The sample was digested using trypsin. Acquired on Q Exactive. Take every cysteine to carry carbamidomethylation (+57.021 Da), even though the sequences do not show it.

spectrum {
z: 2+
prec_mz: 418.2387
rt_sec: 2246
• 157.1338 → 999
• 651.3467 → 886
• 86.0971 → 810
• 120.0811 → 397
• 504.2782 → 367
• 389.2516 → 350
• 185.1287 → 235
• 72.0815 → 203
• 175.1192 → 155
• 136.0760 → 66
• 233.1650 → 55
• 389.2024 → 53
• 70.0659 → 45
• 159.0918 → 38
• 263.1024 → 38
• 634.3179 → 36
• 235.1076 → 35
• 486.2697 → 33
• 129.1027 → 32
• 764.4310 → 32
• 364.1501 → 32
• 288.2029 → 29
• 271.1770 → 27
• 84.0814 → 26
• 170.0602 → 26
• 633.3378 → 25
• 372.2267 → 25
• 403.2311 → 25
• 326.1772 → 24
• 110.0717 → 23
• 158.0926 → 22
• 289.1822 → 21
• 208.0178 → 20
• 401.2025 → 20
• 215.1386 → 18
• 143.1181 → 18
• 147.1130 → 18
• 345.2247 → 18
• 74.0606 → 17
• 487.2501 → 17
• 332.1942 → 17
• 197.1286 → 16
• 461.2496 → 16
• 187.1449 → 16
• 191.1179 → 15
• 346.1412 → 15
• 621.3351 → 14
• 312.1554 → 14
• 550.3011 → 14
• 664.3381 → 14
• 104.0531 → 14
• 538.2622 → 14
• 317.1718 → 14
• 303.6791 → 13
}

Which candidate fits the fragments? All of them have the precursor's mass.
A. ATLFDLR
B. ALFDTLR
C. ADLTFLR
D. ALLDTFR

Answer: B (ALFDTLR). Matches (b and y ions) = 6 for A, 9 for B, 4 for C and 6 for D.

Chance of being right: 0.99
Annotated peaks: imm T (74.06), imm L/I (86.10), imm F (120.08), a2 (157.13), y1-NH3 (158.09), y1 (175.12), b2 (185.13), internal TL-CO (187.14), internal TL-H2O (197.13), internal TL (215.14), internal FD-CO (235.11), internal FD (263.10), y2-NH3 (271.18), y2 (288.20), y5-H2O(2+) (317.17), y5(2+) (326.18), b3 (332.19), internal FDT-H2O (346.14), internal FDT (364.15), y3-NH3 (372.23), y3 (389.25), y4-H2O (486.27), y4-NH3 (487.25), y4 (504.28), y5-H2O (633.34), y5-NH3 (634.32), y5 (651.35), y6 (764.43)